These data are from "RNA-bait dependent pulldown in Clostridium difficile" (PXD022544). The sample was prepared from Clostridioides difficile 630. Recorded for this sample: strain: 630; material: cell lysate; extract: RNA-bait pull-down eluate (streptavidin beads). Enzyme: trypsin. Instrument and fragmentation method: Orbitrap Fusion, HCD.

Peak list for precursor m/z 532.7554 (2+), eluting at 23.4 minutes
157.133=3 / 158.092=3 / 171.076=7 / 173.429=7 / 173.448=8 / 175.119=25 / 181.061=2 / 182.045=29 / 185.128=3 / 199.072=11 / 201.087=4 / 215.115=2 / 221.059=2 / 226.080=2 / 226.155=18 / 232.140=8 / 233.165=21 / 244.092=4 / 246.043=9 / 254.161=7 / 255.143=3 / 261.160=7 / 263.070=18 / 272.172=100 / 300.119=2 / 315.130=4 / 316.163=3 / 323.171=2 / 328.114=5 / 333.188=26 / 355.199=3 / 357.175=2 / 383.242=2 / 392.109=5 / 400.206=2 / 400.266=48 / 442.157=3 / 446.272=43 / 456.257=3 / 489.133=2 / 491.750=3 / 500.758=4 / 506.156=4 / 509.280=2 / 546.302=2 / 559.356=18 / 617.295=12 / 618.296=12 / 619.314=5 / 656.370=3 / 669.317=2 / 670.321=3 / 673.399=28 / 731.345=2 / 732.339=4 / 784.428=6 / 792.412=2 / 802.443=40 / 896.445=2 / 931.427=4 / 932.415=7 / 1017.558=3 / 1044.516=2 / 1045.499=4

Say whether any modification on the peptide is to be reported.
Yes, this peptide has oxidation on M2.

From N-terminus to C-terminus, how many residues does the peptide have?
Number of residues: 9.

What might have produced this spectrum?
DM[Oxidation]ENIITGR, near certain

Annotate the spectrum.
158.092 → y1-NH3
175.119 → y1
199.072 → b2-CH4SO
215.115 → y2-NH3
232.140 → y2
263.070 → b2
316.163 → y3-NH3
328.114 → b3-CH4SO
333.188 → y3
357.175 → internal-ENI
392.109 → b3
442.157 → b4-CH4SO
446.272 → y4
489.133 → b4-NH3
500.758 → parent-CH4SO(2+)
506.156 → b4
559.356 → y5
656.370 → y6-NH3
673.399 → y6
784.428 → y7-H2O
802.443 → y7